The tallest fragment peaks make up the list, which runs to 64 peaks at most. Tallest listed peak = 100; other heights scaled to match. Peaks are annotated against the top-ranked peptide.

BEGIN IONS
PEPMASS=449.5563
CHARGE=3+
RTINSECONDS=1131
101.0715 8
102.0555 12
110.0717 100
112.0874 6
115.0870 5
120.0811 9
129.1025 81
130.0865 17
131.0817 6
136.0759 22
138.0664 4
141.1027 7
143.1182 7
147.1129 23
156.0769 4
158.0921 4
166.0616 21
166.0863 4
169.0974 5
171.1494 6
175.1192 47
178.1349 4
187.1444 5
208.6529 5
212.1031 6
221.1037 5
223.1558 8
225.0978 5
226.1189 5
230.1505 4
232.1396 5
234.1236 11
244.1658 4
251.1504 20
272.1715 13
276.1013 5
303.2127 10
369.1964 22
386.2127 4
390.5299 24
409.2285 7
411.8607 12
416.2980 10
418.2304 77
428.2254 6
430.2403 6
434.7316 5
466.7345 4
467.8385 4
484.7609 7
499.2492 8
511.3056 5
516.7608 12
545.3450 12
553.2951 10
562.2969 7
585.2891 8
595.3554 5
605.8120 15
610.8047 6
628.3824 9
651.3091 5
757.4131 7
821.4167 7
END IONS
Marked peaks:
175.1192,y1 +R
303.2127,y2 +K
416.2980,y3 +L
208.6529,y3²⁺
545.3450,y4 +E
821.4167,y6 +EM[Oxidation]
411.8607,y9³⁺ +HM[Oxidation]Q
251.1504,b2 +IH
158.0921,y1-NH3
628.3824,y5-CH4SO
223.1558,a2
428.2254,precursor-CH4SO³⁺
101.0715,immonium Q
102.0555,immonium E
110.0717,immonium H
112.0874,immonium R-NH3
Proposed sequence: IHM[Oxidation]QEM[Oxidation]ELKR
Assignment confidence: 0.99
Alternative assignments: n/a
Modifications: oxidation on M3 and oxidation on M6
Precursor mass error: -0.9 ppm
Matched intensity: 34%
Bond coverage: 7 of 9
Protein: RalBP1-associated Eps domain-containing protein 1 (REPS1, Q96D71)
Residues: 463-472
Observed mass: 1345.647 Da
Order not fixed by the main ion series: M3-Q4, E5-M6

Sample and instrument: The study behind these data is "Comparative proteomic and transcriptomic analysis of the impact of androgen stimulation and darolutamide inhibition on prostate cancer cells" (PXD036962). The specimen is from Homo sapiens. Sample details: strain: VCaP; material: prostate cancer cell line. Proteolytic enzyme: trypsin. Spectra were recorded on Q Exactive Plus using HCD fragmentation.